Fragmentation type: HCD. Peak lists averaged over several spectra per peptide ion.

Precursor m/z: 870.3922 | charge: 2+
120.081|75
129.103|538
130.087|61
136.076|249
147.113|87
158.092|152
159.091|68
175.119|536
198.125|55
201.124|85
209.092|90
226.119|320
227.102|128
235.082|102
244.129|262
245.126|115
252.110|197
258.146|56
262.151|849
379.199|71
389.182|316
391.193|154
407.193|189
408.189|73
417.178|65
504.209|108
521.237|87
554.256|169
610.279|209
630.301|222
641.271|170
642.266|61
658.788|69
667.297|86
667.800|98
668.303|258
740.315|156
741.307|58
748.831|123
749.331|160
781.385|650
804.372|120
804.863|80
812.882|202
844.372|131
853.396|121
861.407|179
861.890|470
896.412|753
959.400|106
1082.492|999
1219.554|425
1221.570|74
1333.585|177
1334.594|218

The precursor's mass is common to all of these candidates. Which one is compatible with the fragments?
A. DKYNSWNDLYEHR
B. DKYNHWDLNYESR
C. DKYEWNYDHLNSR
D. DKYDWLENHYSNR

Option B, DKYNHWDLNYESR. The counts of b and y ions that match are 10 for A, 19 for B, 8 for C and 7 for D.

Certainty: 99%
Marked peaks: y1 (175.119), y2 (262.151), y3 (391.193), y4 (554.256), y5 (668.303), y6 (781.385), y7 (896.412), y8 (1082.492), y9 (1219.554), y9(2+) (610.279), y10 (1333.585), y10(2+) (667.297), y11(2+) (748.831), y12(2+) (812.882), b2 (244.129), b3 (407.193), b4 (521.237), b6 (844.372), b7 (959.400), y1-NH3 (158.092), y2-NH3 (245.126), y10-NH3(2+) (658.788), y11-NH3(2+) (740.315), y12-NH3(2+) (804.372), b2-H2O (226.119), b2-NH3 (227.102), b3-H2O (389.182), b4-NH3 (504.209), b5-NH3 (641.271), a3 (379.199), prec-NH3(2+) (861.890), int NH (252.110), Imm-Y (136.076), Imm-W (159.091), b3 iso1 (408.189), b5-NH3 iso1 (642.266), y10(2+) iso1 (667.800), y11(2+) iso1 (749.331), y12-NH3(2+) iso1 (804.863), y10 iso1 (1334.594)